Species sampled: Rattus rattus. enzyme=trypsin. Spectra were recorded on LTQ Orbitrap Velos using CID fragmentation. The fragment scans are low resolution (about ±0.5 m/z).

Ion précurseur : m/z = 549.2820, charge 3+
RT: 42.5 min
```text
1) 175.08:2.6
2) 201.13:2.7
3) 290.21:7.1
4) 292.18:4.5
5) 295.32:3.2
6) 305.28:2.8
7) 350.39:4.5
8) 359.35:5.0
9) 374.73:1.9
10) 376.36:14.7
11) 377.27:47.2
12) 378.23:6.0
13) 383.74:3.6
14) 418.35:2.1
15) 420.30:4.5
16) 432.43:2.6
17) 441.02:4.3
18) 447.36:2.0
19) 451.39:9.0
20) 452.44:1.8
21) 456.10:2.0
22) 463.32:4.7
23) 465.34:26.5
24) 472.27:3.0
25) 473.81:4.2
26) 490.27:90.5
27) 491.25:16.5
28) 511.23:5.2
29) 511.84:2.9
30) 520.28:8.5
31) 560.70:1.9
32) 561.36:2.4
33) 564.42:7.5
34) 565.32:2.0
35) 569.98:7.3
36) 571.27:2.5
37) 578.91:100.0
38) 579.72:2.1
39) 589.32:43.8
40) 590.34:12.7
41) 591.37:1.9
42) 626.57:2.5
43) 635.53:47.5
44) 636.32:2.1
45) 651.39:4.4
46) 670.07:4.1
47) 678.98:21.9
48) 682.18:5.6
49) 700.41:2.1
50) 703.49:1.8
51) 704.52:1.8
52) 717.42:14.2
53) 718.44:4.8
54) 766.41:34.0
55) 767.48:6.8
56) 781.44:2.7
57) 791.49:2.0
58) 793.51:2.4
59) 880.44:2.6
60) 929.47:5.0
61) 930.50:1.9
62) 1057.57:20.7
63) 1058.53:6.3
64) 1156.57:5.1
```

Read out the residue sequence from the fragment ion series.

Given a precursor m/z of 549.2820 and a charge of 3+, the neutral mass equals 1644.824 Da.

Starting from water plus a proton (19.018), the y series reads from the C-terminus:
y1 175.08: +156.06 = R
y2 290.21: +115.13 = D
y3 377.27: +87.06 = S
y4 490.27: +113.00 = L/I
y5 589.32: +99.05 = V
y6 717.42: +128.10 = Q
y7 880.44: +163.02 = Y
Subtract the last y ion from the whole peptide (MH+): 765.39 = an unresolved gap

Take a proton (1.007) as the start and read the b series from the N-terminus:
b1 376.36: +375.35 = A with the terminal +304.21
b2 463.32: +86.96 = S
b3 564.42: +101.10 = T
b4 651.39: +86.97 = S
b5 766.41: +115.02 = D
b6 929.47: +163.06 = Y
b7 1057.57: +128.10 = Q
b8 1156.57: +99.00 = V

The peptide that matches is [iTRAQ8plex]-ASTSDYQVISDR, with a calculated mass of 1644.826 Da. These steps cannot tell L from I.

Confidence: confident
Labelled peaks: 578.91 is b8++, 490.27 is y4, 635.53 is b9++, 377.27 is y3, 589.32 is y5, 766.41 is b5, 465.34 is b6++, 678.98 is b10++, 1057.57 is b7, 491.25 is y4 M+1, 376.36 is b1, 717.42 is y6, 590.34 is y5 M+1, 520.28 is b7-H2O++, 564.42 is b3, 569.98 is b8-H2O++, 290.21 is y2, 767.48 is b5 M+1, 1058.53 is b7 M+1, 378.23 is y3 M+1, 1156.57 is b8, 929.47 is b6, 718.44 is y6 M+1, 463.32 is b2, 651.39 is b4, 295.32 is y5++, 472.27 is y4-H2O, 175.08 is y1, 880.44 is y7, 571.27 is y5-H2O, 700.41 is y6-NH3, 565.32 is b3 M+1, 930.50 is b6 M+1